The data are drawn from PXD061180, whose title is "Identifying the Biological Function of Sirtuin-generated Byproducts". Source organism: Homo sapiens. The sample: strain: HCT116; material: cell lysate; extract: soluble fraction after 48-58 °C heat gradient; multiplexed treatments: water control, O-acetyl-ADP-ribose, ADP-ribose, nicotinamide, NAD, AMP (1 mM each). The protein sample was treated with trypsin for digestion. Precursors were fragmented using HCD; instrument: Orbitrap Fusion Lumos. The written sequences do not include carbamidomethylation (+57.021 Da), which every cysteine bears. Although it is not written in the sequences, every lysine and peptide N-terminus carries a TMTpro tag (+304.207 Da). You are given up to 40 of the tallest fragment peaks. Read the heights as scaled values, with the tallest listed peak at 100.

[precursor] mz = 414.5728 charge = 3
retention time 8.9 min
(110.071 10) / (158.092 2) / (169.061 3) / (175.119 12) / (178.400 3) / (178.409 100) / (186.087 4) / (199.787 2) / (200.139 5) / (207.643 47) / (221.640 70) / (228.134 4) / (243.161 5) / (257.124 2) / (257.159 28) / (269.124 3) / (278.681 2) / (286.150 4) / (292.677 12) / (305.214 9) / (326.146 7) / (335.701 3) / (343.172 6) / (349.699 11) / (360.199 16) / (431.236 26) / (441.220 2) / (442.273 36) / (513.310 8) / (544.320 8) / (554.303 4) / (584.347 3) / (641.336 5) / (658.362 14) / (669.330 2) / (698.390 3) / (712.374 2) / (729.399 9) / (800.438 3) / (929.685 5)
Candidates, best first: {"HAANLAGQR": "99%"}
Modifications: only the fixed ones | Molecular formula: C46[13C]7H89N17[15N]2O15 | Theoretical neutral mass: 1240.6961 Da | Precursor mass error: +0.4 ppm | Matched intensity: 62% | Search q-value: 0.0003 | Source protein: Inactive tyrosine-protein kinase 7 (PTK7, Q13308) | Position in protein: 392-400 | Protein's organism: Homo sapiens | Measured neutral mass: 1240.697 Da | Stretches of unproven order: G7-Q8
Peak assignments:
* 221.640 = b1++
* 442.273 = b1
* 257.159 = b2++
* 431.236 = y4
* 360.199 = y3
* 658.362 = y6
* 175.119 = y1
* 292.677 = b3++
* 349.699 = b4++
* 110.071 = Imm-H
* 729.399 = y7
* 305.214 = cleaved tag
* 544.320 = y5
* 513.310 = b2
* 343.172 = y3-NH3
* 200.139 = int. NL-CO
* 641.336 = y6-NH3
* 286.150 = y2-NH3
* 186.087 = int. AN
* 228.134 = int. NL
* 800.438 = y8
* 698.390 = b4
* 584.347 = b3
* 257.124 = int. AAN
* 712.374 = y7-NH3
* 158.092 = y1-NH3